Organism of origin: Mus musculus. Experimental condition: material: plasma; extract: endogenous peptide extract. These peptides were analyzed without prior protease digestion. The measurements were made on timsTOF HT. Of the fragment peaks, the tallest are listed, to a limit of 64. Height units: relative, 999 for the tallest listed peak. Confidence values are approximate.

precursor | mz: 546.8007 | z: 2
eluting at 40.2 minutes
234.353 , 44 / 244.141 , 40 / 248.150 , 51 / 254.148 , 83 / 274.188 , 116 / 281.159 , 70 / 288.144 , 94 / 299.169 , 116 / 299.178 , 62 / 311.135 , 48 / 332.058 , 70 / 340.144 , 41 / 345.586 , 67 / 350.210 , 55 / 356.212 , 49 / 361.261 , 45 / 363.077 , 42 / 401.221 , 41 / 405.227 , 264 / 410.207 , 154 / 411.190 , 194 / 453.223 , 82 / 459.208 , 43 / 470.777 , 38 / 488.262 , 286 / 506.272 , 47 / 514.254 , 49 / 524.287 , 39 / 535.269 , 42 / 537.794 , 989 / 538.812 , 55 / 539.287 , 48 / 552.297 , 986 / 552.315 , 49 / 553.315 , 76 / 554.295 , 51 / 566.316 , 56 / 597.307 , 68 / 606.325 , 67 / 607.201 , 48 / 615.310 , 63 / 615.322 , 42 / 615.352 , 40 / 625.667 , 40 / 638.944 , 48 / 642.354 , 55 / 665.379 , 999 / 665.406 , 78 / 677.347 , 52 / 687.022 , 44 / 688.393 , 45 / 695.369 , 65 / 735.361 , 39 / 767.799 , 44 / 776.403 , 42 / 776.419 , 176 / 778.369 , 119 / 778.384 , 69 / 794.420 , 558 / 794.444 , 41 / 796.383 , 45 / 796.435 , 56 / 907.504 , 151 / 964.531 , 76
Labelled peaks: 274.188 -> y2 | 405.227 -> y3 | 552.297 -> y4 | 665.379 -> y5 | 794.420 -> y6 | 907.504 -> y7 | 964.531 -> y8 | 299.169 -> b3 | 488.262 -> b8 2+ | 535.269 -> y4-NH3 | 776.419 -> y6-H2O | 281.159 -> b3-H2O | 410.207 -> b4-H2O | 411.190 -> b4-NH3 | 537.794 -> p-H2O 2+
Proposed peptides:
- QGLELFMRV - 0.99
Chemical formula: C49H81N13O13S
Monoisotopic mass: 1091.5798 Da
Mass error: +6.5 ppm
Matched intensity: 66%
Cleavages seen: 8 of 8
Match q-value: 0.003
From protein: Protein zyg-11 homolog B (Zyg11b, Q3UFS0)
Location: 539-547
Organism: Mus musculus
Precursor neutral mass: 1091.587 Da